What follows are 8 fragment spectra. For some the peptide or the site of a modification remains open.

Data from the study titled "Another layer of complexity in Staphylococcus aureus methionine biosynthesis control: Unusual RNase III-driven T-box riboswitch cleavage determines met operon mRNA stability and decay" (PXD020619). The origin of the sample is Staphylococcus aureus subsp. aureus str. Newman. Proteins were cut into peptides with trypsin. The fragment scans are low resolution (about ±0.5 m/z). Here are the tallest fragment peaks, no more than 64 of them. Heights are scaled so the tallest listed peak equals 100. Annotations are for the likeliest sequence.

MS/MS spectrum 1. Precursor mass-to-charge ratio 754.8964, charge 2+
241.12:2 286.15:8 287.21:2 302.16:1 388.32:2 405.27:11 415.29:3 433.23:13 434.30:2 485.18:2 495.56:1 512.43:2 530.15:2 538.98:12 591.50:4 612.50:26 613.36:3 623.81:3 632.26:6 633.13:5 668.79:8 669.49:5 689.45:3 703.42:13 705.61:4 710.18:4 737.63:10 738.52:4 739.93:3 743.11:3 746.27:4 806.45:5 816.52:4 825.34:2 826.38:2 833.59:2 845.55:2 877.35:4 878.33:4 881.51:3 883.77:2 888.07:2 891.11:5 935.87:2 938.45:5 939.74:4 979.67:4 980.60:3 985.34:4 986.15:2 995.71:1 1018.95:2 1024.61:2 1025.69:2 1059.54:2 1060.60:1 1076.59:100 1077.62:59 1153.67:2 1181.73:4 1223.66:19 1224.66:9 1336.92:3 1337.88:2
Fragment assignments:
485.18  y(4)
632.26  y(5) +F
703.42  y(6) +A
816.52  y(7) +I
979.67  y(8) +Y
1076.59  y(9) +P
538.98  y(9)^2+
1223.66  y(10) +F
612.50  y(10)^2+
286.15  b(3) +TAL
433.23  b(4) +F
806.45  b(7) +PYI
877.35  b(8) +A
1024.61  b(9) +F
1153.67  b(10) +E
1059.54  y(9)-NH3
415.29  b(4)-H2O
405.27  a(4)
434.30  b(4) 13C
980.60  y(8) 13C
1060.60  y(9)-NH3 13C
1077.62  y(9) 13C
1224.66  y(10) 13C
Putative IDs:
#1 TALFPYIAFENSK[Label:13C(6)15N(2)], probability 99%

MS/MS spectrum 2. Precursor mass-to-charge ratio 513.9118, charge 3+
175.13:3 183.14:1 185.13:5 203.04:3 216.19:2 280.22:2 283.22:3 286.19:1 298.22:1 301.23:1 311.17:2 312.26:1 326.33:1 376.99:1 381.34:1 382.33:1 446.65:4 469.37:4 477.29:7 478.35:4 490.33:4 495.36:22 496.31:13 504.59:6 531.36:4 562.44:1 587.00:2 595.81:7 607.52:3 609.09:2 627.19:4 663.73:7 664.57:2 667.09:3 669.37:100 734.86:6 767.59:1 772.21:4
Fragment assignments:
531.36  y(9)^2+
595.81  y(10)^2+ +E
669.37  y(11)^2+ +F
734.86  y(12)^2+ +M
203.04  b(2) +AM
185.13  b(2)-H2O
175.13  a(2)
Putative IDs:
#1 AMFEFGHYTVAMK[Label:13C(6)15N(2)], probability 85%
#2 something unlisted, probability 15%

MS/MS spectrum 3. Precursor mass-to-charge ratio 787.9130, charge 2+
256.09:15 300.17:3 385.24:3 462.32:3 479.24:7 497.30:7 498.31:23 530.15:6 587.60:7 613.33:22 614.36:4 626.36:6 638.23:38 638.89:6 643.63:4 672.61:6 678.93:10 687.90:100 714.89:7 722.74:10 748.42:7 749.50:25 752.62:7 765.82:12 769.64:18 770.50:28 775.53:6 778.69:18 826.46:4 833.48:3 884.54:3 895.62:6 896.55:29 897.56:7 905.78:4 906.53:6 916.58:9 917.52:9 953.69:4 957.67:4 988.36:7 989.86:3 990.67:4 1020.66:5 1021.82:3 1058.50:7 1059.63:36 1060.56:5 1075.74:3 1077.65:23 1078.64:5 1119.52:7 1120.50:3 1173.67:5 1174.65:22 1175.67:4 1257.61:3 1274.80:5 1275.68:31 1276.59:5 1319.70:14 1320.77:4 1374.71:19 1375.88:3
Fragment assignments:
256.09  y(2) +AR[Label:13C(6)15N(4)]
385.24  y(3) +E
613.33  y(5) +DI
749.50  y(6) +K[Label:13C(6)15N(2)]
896.55  y(7) +F
1059.63  y(8) +Y
1174.65  y(9) +D
1275.68  y(10) +T
638.23  y(10)^2+
1374.71  y(11) +V
687.90  y(11)^2+
300.17  b(3) +TVV
826.46  b(7)
1077.65  b(9) +K[Label:13C(6)15N(2)]D
1319.70  b(11) +IE
1257.61  y(10)-H2O
678.93  y(11)-H2O^2+
1173.67  b(10)-NH3
498.31  y(4) or b(5)-H2O
614.36  y(5) 13C
897.56  y(7) 13C
1078.64  b(9) 13C
1175.67  y(9) 13C
1276.59  y(10) 13C
1320.77  b(11) 13C
1375.88  y(11) 13C
Putative IDs:
#1 TVVTDYFK[Label:13C(6)15N(2)]DIEAR[Label:13C(6)15N(4)], probability 99%

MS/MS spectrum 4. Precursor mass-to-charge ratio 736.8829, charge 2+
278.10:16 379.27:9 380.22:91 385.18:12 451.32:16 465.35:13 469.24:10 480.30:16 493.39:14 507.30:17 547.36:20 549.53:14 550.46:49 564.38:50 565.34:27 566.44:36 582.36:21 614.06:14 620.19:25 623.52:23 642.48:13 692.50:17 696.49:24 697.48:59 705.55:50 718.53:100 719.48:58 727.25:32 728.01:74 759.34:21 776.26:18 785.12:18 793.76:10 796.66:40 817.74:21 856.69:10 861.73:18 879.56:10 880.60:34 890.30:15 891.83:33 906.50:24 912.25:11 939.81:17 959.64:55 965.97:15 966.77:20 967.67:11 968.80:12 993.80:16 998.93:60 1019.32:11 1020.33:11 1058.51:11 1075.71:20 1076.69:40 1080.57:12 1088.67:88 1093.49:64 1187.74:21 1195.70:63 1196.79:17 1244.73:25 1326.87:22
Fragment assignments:
380.22  y(4)
493.39  y(5) +I
550.46  y(6) +G
697.48  y(7) +F
796.66  y(8) +V
959.64  y(9) +Y
480.30  y(9)^2+
1088.67  y(10) +E
1187.74  y(11) +V
1244.73  y(12) +G
385.18  b(4)
1093.49  b(10)
759.34  b(7)-NH3
906.50  b(8)-NH3
728.01  precursor-H2O^2+
Putative IDs:
#1 NNGVEYVFGIPGAK[Label:13C(6)15N(2)], probability 99%

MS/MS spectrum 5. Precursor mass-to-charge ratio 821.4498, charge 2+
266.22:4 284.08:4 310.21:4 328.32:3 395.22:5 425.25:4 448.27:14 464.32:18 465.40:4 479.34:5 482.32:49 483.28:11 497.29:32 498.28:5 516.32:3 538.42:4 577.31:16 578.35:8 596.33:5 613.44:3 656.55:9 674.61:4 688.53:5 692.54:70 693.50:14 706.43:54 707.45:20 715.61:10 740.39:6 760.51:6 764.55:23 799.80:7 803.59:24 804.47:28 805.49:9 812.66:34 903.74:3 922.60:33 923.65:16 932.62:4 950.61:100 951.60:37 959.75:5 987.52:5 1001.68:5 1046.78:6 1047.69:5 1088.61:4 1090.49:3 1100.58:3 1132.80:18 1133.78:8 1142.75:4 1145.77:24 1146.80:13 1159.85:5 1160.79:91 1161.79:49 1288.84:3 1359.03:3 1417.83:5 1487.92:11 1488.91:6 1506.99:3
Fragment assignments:
482.32  y(4)
692.54  y(6) +PL
959.75  y(9) +GPI
1046.78  y(10) +S
1145.77  y(11) +V
497.29  b(5)
596.33  b(6) +V
740.39  b(8) +SG
950.61  b(10) +PI
1047.69  b(11) +P
1160.79  b(12) +L
1487.92  b(15) +PTE
266.22  y(2)-H2O
464.32  y(4)-H2O
674.61  y(6)-H2O
479.34  b(5)-H2O
932.62  b(10)-H2O
1142.75  b(12)-H2O
922.60  a(10)
1132.80  a(12)
812.66  precursor-H2O^2+
483.28  y(4) 13C
498.28  b(5) 13C
693.50  y(6) 13C
951.60  b(10) 13C
1146.80  y(11) 13C
1161.79  b(12) 13C
1488.91  b(15) 13C
Putative IDs:
#1 R[Label:13C(6)15N(4)]SGADVSGPIPLPTEK[Label:13C(6)15N(2)], probability 99%

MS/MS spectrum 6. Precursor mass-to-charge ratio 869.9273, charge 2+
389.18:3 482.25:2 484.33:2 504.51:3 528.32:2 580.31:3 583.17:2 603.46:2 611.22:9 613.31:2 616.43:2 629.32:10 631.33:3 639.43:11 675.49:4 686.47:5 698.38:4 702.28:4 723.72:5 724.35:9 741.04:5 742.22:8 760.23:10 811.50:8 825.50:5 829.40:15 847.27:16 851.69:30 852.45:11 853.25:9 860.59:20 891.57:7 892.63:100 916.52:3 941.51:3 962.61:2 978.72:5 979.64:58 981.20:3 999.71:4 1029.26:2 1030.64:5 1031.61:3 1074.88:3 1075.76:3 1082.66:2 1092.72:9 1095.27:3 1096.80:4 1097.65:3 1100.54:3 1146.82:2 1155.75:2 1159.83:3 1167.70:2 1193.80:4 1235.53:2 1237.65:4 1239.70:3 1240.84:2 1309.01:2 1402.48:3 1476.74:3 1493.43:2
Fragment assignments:
639.43  y(5)
892.63  y(8) +PGV
979.64  y(9) +S
1092.72  y(10) +L
1193.80  y(11) +T
741.04  y(14)^2+ +GDD
760.23  b(7)
847.27  b(8) +S
1100.54  b(11) +PGV
962.61  y(9)-NH3
1075.76  y(10)-NH3
528.32  b(5)-H2O
629.32  b(6)-H2O
829.40  b(8)-H2O
1082.66  b(11)-H2O
Putative IDs:
#1 EEGDDTLSPGVNQLVR[Label:13C(6)15N(4)], probability 90%

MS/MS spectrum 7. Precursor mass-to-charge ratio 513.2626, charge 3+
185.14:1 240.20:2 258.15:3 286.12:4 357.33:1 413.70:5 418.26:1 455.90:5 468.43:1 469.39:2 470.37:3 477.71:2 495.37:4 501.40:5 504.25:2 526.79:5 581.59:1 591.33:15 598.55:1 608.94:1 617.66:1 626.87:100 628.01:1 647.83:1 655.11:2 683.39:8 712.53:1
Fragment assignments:
413.70  y(7)^2+
470.37  y(8)^2+ +L
526.79  y(9)^2+ +I
591.33  y(10)^2+ +E
626.87  y(11)^2+ +A
286.12  b(3) +DGI
712.53  b(7)
258.15  a(3)
683.39  y(12)^2+ or b(13)-H2O^2+
Putative IDs:
#1 DGIAEILGHENYAK[Label:13C(6)15N(2)], probability 90%

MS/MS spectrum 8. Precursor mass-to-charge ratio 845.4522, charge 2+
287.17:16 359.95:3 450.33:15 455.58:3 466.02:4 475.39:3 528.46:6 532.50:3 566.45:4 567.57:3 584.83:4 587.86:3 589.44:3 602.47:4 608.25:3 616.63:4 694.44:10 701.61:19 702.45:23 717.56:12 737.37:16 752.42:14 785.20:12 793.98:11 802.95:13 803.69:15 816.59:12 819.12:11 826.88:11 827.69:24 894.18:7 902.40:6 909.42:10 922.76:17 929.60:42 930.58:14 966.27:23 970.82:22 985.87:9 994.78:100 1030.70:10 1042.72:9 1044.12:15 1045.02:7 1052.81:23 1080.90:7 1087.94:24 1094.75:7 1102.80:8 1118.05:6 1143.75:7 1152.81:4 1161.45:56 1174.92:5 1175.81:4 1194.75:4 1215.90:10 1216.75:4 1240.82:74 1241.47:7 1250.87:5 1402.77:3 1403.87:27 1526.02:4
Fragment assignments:
475.39  y(4)
1030.70  y(8)
1143.75  y(9) +L
1240.82  y(10) +P
1403.87  y(11) +Y
702.45  y(11)^2+
287.17  b(2) +[Carbamidomethyl]-TQ
450.33  b(3) +Y
1102.80  b(8)
1215.90  b(9) +L
827.69  y(7)-NH3
1526.02  b(12)-H2O
1402.77  a(11)
1216.75  b(9) 13C
Putative IDs:
#1 [Carbamidomethyl]-TQYPLWQQLNTLK, probability 60%
#2 something unlisted, probability 40%